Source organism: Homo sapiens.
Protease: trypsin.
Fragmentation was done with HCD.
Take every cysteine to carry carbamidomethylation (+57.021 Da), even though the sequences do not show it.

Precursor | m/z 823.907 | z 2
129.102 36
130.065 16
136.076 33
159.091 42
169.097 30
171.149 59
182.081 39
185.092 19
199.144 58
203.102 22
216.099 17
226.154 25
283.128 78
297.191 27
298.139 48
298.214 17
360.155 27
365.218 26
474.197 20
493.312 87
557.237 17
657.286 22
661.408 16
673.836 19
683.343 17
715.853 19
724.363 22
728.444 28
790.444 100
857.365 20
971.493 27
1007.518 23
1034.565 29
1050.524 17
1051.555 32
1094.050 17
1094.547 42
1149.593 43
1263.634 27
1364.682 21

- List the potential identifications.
  KPAPVPAEPFDNTTY
Posterior probability: 0.99

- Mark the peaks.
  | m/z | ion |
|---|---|
| 136.076 | immonium Y |
| 169.097 | internal PA |
| 182.081 | y1 |
| 185.092 | internal TT-H2O |
| 203.102 | internal TT |
| 216.099 | internal NT |
| 226.154 | b2 |
| 283.128 | y2 |
| 297.191 | b3 |
| 298.139 | internal PAE |
| 360.155 | internal PFD |
| 365.218 | internal PAPV |
| 474.197 | internal PFDN |
| 493.312 | b5 |
| 657.286 | internal PAEPFD |
| 661.408 | b7 |
| 673.836 | b13-H2O++ |
| 724.363 | b14-H2O++ |
| 790.444 | b8 |
| 857.365 | y7 |
| 1034.565 | b10 |
| 1149.593 | b11 |
| 1263.634 | b12 |
| 1364.682 | b13 |